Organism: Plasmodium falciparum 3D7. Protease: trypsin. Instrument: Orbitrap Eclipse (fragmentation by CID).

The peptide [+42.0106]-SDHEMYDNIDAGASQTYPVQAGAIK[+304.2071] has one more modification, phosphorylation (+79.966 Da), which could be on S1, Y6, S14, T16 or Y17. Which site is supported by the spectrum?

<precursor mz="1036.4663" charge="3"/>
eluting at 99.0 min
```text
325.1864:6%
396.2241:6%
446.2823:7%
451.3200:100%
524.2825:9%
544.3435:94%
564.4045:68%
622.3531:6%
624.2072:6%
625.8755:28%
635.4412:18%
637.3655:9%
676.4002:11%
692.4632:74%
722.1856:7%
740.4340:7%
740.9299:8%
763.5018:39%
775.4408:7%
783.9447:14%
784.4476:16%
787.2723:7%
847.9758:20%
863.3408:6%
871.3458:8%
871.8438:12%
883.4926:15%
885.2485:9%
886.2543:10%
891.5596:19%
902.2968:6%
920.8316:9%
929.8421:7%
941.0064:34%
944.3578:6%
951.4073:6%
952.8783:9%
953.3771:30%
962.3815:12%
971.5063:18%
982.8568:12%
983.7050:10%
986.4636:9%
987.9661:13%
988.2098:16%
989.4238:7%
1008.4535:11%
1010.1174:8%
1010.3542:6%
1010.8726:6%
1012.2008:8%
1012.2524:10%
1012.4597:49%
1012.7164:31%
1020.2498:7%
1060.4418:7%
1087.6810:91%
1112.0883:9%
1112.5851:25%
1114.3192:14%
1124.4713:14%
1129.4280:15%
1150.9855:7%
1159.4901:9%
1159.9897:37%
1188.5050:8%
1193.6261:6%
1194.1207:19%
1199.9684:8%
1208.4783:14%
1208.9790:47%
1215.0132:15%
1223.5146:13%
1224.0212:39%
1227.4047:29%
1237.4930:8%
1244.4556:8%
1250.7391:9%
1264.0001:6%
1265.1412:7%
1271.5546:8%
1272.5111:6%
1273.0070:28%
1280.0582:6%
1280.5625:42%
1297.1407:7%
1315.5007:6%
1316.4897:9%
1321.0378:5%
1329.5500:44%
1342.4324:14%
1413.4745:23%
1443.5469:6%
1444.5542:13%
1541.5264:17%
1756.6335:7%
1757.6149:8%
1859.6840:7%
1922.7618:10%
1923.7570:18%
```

The observation of b5 at 722.1856 and y20^2 at 1193.6261 is consistent with S1 and inconsistent with Y6. y16^2 at 941.0064, b9 at 1227.4047 and b11 at 1413.4745 can be matched with the modification on S1, but not with it on S14. The site that agrees with y16^2 at 941.0064, b9 at 1227.4047 and b11 at 1413.4745 is S1 and not T16. The position is S1, as in [+42.0106]-S[+79.9663]DHEMYDNIDAGASQTYPVQAGAIK[+304.2071].

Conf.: highly likely
Assigned peaks: 451.3200 y1; 544.3435 y8^2; 1087.6810 y8; 692.4632 y4; 564.4045 y2; 763.5018 y5; 941.0064 y16^2; 1227.4047 b9; 625.8755 y9^2; 1413.4745 b11; 847.9758 y14^2; 891.5596 y6; 1923.7570 b17-H3PO4 isotope; 635.4412 y3; 1541.5264 b13; 784.4476 y12^2 isotope; 883.4926 y15^2; 1129.4280 b9-H3PO4; 1342.4324 b10; 1208.4783 b21^2; 783.9447 y12^2; 1114.3192 b8; 1223.5146 b23-H3PO4^2; 676.4002 y10^2; 1922.7618 b17-H3PO4; 886.2543 b6 isotope; 1159.4901 b21-H3PO4^2; 885.2485 b6; 524.2825 internal-PVQAGA; 1112.0883 y19^2; 1250.7391 y9; 920.8316 b16-NH3^2; 740.9299 y11^2 isotope; 1244.4556 b10-H3PO4; 1199.9684 b21-NH3^2; 787.2723 b6-H3PO4; 722.1856 b5; 740.4340 y11^2; 446.2823 y6^2; 1010.8726 b17^2; 1315.5007 b11-H3PO4; 1280.0582 b24-H3PO4^2; 624.2072 b5-H3PO4; 396.2241 internal-PVQA; 325.1864 internal-PVQ; 1264.0001 b23-NH3^2; 1193.6261 y20^2; 1272.5111 b23^2; 1443.5469 b13-H3PO4; 902.2968 b7-H3PO4